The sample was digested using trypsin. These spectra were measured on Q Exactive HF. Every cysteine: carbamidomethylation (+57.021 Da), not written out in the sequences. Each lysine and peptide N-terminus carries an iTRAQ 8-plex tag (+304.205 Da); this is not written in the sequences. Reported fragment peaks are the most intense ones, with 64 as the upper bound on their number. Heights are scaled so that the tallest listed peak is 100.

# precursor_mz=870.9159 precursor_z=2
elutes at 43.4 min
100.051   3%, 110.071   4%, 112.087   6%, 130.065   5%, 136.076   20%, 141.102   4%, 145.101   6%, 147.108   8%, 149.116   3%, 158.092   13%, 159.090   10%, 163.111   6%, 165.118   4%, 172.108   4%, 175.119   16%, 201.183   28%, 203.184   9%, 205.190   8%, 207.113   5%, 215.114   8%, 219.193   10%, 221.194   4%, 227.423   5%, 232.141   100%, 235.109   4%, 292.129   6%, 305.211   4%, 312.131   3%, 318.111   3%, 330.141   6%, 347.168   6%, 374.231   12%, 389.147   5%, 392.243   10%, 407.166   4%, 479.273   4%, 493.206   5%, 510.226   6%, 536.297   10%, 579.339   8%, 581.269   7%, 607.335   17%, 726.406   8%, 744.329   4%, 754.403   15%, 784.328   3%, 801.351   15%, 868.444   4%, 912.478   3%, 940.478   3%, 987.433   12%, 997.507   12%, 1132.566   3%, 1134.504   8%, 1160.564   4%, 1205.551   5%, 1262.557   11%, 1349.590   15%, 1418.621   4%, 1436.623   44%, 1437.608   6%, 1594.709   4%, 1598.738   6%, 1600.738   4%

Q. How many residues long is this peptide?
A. Residue count: 13.

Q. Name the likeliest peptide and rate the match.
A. SSGAFWGYAYDGR
Estimated confidence: confident

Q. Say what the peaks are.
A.
175.119,y_1
232.141,y_2
347.168,y_3
510.226,y_4
581.269,y_5
744.329,y_6
801.351,y_7
987.433,y_8
1134.504,y_9
1205.551,y_10
1262.557,y_11
1349.590,y_12
392.243,b_1
479.273,b_2
536.297,b_3
607.335,b_4
754.403,b_5
940.478,b_6
997.507,b_7
1160.564,b_8
158.092,y_1-NH3
215.114,y_2-NH3
330.141,y_3-NH3
493.206,y_4-NH3
784.328,y_7-NH3
579.339,a_4
726.406,a_5
1132.566,a_8
207.113,YA-CO internal
235.109,YA internal
292.129,GYA internal
112.087,imm. R-NH3
136.076,imm. Y
159.090,imm. W
305.211,tag ion

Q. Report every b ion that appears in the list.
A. b1, b2, b3, b4, b5, b6, b7 and b8.

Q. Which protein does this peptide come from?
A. Zinc-alpha-2-glycoprotein (A0A8C2SB35), residues 149 to 161; it is shared, with other genes numbering 2.

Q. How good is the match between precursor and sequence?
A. The theoretical value, m/z 870.9178, yields a relative error of -2.2 ppm.

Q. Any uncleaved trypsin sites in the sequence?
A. Count: 0.